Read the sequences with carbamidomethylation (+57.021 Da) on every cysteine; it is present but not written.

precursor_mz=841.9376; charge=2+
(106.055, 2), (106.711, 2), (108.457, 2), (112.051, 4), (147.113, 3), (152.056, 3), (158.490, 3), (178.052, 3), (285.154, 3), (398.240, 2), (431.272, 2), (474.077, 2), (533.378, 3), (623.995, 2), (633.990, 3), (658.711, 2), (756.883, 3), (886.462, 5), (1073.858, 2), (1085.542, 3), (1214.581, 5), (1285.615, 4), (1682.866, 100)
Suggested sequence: VANLAEAQPDREIEK (0.99)
PTMs: none
Calculated mass: 1681.8635 Da
Bond coverage: 7 of 14
Protein: Glycine--tRNA ligase beta subunit (glyS, P67031)
Location: 58-72
Protein's organism: Escherichia coli
Precursor neutral mass: 1681.861 Da
Order not fixed by the main ion series: V1-A2, A7-Q8, P9-E14
Explained peaks: 147.11 y(1) | 886.46 y(7) | 1085.54 y(9) | 1214.58 y(10) | 1285.62 y(11) | 756.88 y(13)++ | 285.15 b(3) | 398.24 b(4) | 1682.87 precursor

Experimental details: Source species: Escherichia coli. Sample conditions: strain: chi1488 (minicell-producing); material: minicells (cell poles); extract: anti-GFP pull-down of MS2-GFP-bound RNA, on-bead tryptic digest. Cleavage enzyme: trypsin. Run on Q Exactive Plus. Note that fragments of known charge are reported as if singly charged.